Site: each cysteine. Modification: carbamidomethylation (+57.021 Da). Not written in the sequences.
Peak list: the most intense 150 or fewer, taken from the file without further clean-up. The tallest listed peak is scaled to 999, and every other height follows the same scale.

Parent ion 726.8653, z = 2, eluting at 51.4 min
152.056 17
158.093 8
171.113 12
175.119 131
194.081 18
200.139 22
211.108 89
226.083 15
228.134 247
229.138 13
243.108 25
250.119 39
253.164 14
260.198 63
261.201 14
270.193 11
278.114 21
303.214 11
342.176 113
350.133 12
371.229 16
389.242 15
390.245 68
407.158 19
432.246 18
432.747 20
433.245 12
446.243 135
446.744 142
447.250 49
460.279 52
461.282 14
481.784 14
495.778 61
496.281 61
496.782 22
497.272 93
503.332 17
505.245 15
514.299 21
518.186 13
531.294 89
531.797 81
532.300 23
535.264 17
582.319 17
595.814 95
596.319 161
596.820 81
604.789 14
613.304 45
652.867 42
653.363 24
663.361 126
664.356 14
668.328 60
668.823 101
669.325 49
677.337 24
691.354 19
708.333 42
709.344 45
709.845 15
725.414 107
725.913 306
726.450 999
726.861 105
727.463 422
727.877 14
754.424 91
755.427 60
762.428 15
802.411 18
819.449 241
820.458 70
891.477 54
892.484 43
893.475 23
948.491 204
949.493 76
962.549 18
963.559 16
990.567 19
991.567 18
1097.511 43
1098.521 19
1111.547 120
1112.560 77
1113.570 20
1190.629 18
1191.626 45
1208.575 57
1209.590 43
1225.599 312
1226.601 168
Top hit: VQNYEGVCISRK
Confidence in the match: very strong, 99%
Close rivals: nothing close
Bond coverage: 10 of 11; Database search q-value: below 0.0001; From protein: Large ribosomal subunit protein bL19 (rplS, Q5LNE8); Location: 42-53; Taxon: Ruegeria pomeroyi; Neutral mass: 1451.716 Da; Order not shown by the fragments: R11-K12
Peak annotations: 303.21 [y_2] | 390.25 [y_3] | 503.33 [y_4] | 663.36 [y_5] | 762.43 [y_6] | 819.45 [y_7] | 948.49 [y_8] | 1111.55 [y_9] | 1225.60 [y_10] | 613.30 [y_10^2+] | 677.34 [y_11^2+] | 228.13 [b_2] | 342.18 [b_3] | 505.25 [b_4] | 1208.58 [y_10-NH3] | 604.79 [y_10-NH3^2+] | 668.33 [y_11-H2O^2+] | 668.82 [y_11-NH3^2+] | 211.11 [b_2-NH3] | 200.14 [a_2] | 726.86 [p^2+] | 243.11 [QN internal] | 250.12 [NY-CO internal] | 278.11 [NY internal] | 350.13 [YEG internal] | 407.16 [NYE internal] | 229.14 [b_2 isotope] | 669.33 [y_11-NH3^2+ isotope] | 820.46 [y_7 isotope] | 949.49 [y_8 isotope] | 1112.56 [y_9 isotope] | 1113.57 [y_9 2nd isotope] | 1226.60 [y_10 isotope]
Likely also present: IRGQVAEHVAELK/2 at m/z 725.41, with 260.20 [y_2] | 270.19 [b_2] | 389.24 [y_3] | 460.28 [y_4] | 754.42 [b_7] | 891.48 [b_8] | 1190.63 [b_11]

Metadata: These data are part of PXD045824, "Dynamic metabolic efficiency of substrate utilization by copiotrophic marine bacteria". Species listed for the study: Alteromonas macleodii and Ruegeria pomeroyi DSS-3. The protease here was trypsin. Spectrometer: Orbitrap Fusion.